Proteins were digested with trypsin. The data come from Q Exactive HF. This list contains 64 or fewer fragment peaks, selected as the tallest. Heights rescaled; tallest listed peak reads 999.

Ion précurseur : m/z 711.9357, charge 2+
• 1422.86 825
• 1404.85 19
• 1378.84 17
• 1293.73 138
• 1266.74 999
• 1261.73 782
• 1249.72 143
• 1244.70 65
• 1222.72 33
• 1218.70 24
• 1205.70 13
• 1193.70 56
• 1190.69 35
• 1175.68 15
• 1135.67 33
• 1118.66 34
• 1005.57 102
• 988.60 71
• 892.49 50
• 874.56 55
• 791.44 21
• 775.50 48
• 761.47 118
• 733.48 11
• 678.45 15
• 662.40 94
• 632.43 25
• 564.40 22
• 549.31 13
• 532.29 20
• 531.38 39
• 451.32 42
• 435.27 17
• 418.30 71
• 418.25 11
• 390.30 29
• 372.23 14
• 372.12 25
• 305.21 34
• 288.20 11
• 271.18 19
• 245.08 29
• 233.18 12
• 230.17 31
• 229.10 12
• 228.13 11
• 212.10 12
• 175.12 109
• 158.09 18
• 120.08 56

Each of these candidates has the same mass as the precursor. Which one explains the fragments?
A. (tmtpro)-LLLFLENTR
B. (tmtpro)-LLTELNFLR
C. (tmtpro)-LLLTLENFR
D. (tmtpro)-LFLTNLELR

The answer is B.

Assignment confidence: 0.99
Interpreted peaks: y(1) 175.12; y(2) 288.20; y(3) 435.27; y(4) 549.31; y(5) 662.40; y(6) 791.44; y(7) 892.49; y(8) 1005.57; b(1) 418.30; b(2) 531.38; b(3) 632.43; b(4) 761.47; b(5) 874.56; b(6) 988.60; b(7) 1135.67; y(1)-17 158.09; y(2)-17 271.18; y(3)-17 418.25; y(4)-17 532.29; a(1) 390.30; a(4) 733.48; precursor 1422.86; immonium F 120.08; intact tag 305.21